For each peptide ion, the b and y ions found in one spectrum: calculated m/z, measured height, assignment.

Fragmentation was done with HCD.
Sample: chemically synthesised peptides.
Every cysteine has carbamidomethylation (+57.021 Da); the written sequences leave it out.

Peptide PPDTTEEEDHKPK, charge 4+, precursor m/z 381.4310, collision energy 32
147.113 : 0.16 [y1]
244.166 : 0.71 [y2]
255.163 : 0.26 [y4^2]
310.140 : 0.52 [b3]
312.677 : 0.17 [y5^2]
372.261 : 0.24 [y3]
377.198 : 0.16 [y6^2]
411.187 : 1.00 [b4]
441.719 : 0.30 [y7^2]
506.241 : 0.47 [y8^2]
509.319 : 0.15 [y4]
512.235 : 0.23 [b5]
753.389 : 0.16 [y6]

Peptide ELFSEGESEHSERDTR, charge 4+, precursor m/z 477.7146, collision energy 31
175.119 : 0.08 [y1]
226.117 : 0.02 [y5^3]
243.134 : 0.08 [b2]
276.167 : 0.41 [y2]
300.814 : 0.02 [y7^3]
372.839 : 0.08 [y9^3]
382.188 : 0.07 [y6^2]
391.194 : 0.01 [y3]
434.860 : 0.21 [y11^3]
450.718 : 0.17 [y7^2]
506.885 : 0.20 [y13^3]
515.239 : 0.07 [y8^2]
547.295 : 0.02 [y4]
555.908 : 0.05 [y14^3]
558.755 : 0.39 [y9^2]
623.276 : 0.08 [y10^2]
651.787 : 1.00 [y11^2]
716.308 : 0.31 [y12^2]
759.824 : 0.35 [y13^2]
833.359 : 0.01 [y14^2]

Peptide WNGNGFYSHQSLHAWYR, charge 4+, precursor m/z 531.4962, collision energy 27
175.119 : 0.15 [y1]
301.130 : 0.18 [b2]
338.182 : 0.15 [y2]
366.682 : 0.21 [y5^2]
399.869 : 0.12 [y9^3]
428.879 : 0.22 [y10^3]
524.262 : 0.17 [y3]
530.770 : 0.16 [y8^2]
551.264 : 0.54 [y13^3]
589.278 : 0.23 [y14^3]
595.299 : 0.53 [y4]
599.299 : 0.38 [y9^2]
608.285 : 1.00 [y15^3]
642.815 : 0.70 [y10^2]
646.299 : 0.79 [y16^3]
724.347 : 0.74 [y11^2]
732.358 : 0.15 [y5]
797.881 : 0.13 [y12^2]
826.392 : 0.38 [y13^2]
883.413 : 0.12 [y14^2]
932.474 : 0.08 [y7]
1060.532 : 0.10 [y8]

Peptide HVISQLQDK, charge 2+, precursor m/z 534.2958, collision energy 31
147.113 : 0.12 [y1]
237.135 : 0.77 [b2]
262.140 : 0.13 [y2]
339.700 : 0.02 [b6^2]
350.219 : 0.12 [b3]
390.198 : 0.08 [y3]
437.251 : 0.02 [b4]
503.282 : 0.08 [y4]
565.309 : 0.09 [b5]
631.341 : 0.04 [y5]
718.373 : 0.24 [y6]
806.452 : 0.05 [b7]
831.457 : 1.00 [y7]
921.479 : 0.05 [b8]
930.525 : 0.24 [y8]

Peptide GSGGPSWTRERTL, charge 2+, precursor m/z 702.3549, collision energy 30
132.102 : 0.08 [y1]
145.061 : 0.07 [b2]
233.150 : 0.13 [y2]
259.104 : 0.21 [b4]
389.251 : 0.51 [y3]
481.264 : 0.14 [y7^2]
518.293 : 0.24 [y4]
573.307 : 0.11 [y9^2]
586.284 : 1.00 [b11^2]
601.817 : 0.13 [y10^2]
630.328 : 0.32 [y11^2]
636.808 : 0.59 [b12^2]
673.844 : 0.15 [y12^2]
1015.459 : 0.28 [b10]

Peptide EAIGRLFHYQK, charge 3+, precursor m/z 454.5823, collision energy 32
147.113 : 0.59 [y1]
201.087 : 0.17 [b2]
275.171 : 0.22 [y2]
288.150 : 0.16 [y4^2]
361.685 : 0.05 [y5^2]
438.235 : 0.52 [y3]
524.788 : 1.00 [y8^2]
527.294 : 0.04 [b5]
544.288 : 0.11 [b9^2]
575.294 : 0.26 [y4]
581.330 : 0.60 [y9^2]
608.317 : 0.17 [b10^2]
616.849 : 0.25 [y10^2]
722.362 : 0.07 [y5]
835.446 : 0.07 [y6]

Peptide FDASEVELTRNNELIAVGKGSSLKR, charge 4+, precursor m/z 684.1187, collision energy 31
175.119 : 0.17 [y1]
263.103 : 1.00 [b2]
303.214 : 0.01 [y2]
324.195 : 0.03 [y6^2]
334.140 : 0.18 [b3]
388.243 : 0.07 [y7^2]
416.298 : 0.01 [y3]
416.754 : 0.16 [y8^2]
421.172 : 0.03 [b4]
466.288 : 0.13 [y9^2]
501.806 : 0.14 [y10^2]
503.330 : 0.02 [y4]
550.214 : 0.02 [b5]
558.348 : 0.08 [y11^2]
581.339 : 0.02 [y16^3]
590.362 : 0.04 [y5]
614.890 : 0.04 [y12^2]
615.022 : 0.05 [y17^3]
647.383 : 0.26 [y6]
649.283 : 0.01 [b6]
652.716 : 0.07 [y18^3]
695.731 : 0.18 [y19^3]
715.371 : 0.01 [b20^3]
728.753 : 0.27 [y20^3]
753.347 : 0.01 [b13^2]
771.768 : 0.22 [y21^3]
775.478 : 0.07 [y7]
793.455 : 0.02 [y15^2]
800.778 : 0.40 [y22^3]
824.457 : 0.67 [y23^3]
832.500 : 0.29 [y8]
862.800 : 0.34 [y24^3]
871.505 : 0.01 [y16^2]
922.029 : 0.02 [y17^2]
931.568 : 0.10 [y9]
978.571 : 0.02 [y18^2]
1002.605 : 0.12 [y10]
1043.092 : 0.03 [y19^2]
1092.627 : 0.02 [y20^2]
1115.690 : 0.04 [y11]
1157.148 : 0.01 [y21^2]
1200.664 : 0.01 [y22^2]
1228.774 : 0.01 [y12]

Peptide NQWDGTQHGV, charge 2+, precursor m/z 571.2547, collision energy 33
243.109 : 0.79 [b2]
312.167 : 0.94 [y3]
429.188 : 0.11 [b3]
440.225 : 0.11 [y4]
541.273 : 0.09 [y5]
598.294 : 0.51 [y6]
713.321 : 0.87 [y7]
899.401 : 1.00 [y8]